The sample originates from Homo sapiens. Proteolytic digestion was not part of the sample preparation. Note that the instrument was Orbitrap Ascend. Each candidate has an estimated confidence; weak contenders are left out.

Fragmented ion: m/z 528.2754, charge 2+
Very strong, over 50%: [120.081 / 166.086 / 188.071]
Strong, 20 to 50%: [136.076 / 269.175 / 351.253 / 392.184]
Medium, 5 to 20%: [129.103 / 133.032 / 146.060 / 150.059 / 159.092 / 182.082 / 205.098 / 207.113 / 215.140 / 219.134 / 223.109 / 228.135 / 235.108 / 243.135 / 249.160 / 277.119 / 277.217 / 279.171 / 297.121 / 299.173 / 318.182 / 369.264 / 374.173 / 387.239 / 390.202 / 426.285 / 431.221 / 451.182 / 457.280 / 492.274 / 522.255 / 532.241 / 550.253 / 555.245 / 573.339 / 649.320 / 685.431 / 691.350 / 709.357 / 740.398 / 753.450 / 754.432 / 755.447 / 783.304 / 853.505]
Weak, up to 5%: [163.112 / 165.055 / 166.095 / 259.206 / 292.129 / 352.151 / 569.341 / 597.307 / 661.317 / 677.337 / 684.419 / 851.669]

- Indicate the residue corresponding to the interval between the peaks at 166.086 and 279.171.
  Gap: 113.085 | Match: leucine or isoleucine (L/I) | Residue mass: 113.084

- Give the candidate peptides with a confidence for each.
  AYTDVVQLF - 99%

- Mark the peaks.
  166.086: y1 | 279.171: y2 | 235.108: b2 | 451.182: b4 | 550.253: b5 | 649.320: b6 | 390.202: y3-NH3 | 532.241: b5-H2O | 207.113: a2 | 522.255: a5 | 120.081: Imm-F | 136.076: Imm-Y

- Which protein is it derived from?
  High affinity choline transporter 1 (SLC5A7, Q9GZV3), residues 185 to 193.

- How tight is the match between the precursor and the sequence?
  Error in ppm: +2.6 (calculated m/z 528.2740).